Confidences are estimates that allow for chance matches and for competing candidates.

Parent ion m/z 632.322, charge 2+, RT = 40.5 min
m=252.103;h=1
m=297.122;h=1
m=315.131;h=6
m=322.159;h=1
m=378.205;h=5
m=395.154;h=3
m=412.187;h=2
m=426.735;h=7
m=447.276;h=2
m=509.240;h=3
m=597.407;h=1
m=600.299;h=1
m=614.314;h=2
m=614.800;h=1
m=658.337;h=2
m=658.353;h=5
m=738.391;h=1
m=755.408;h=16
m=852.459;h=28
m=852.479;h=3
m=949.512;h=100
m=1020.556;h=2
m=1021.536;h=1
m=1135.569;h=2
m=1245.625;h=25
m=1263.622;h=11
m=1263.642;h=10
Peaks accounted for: 658.35 (y6), 755.41 (y7), 378.21 (y7++), 852.46 (y8), 426.74 (y8++), 949.51 (y9), 1020.56 (y10), 1135.57 (y11), 315.13 (b3), 412.19 (b4), 509.24 (b5), 738.39 (y7-NH3), 297.12 (b3-H2O), 395.15 (b4-NH3), 1263.64 (parent)
Best candidate: QDAPPPPDLASR (prob. 0.99)
Modified residues: none
Calculated monoisotopic mass: 1262.6255 Da
Backbone bonds with an ion: 6 of 11
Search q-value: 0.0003
Stretches of unproven order: P7-R12

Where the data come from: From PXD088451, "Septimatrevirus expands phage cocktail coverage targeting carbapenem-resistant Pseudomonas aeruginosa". The peptides come from proteins digested with trypsin. Instrument of acquisition: timsTOF HT.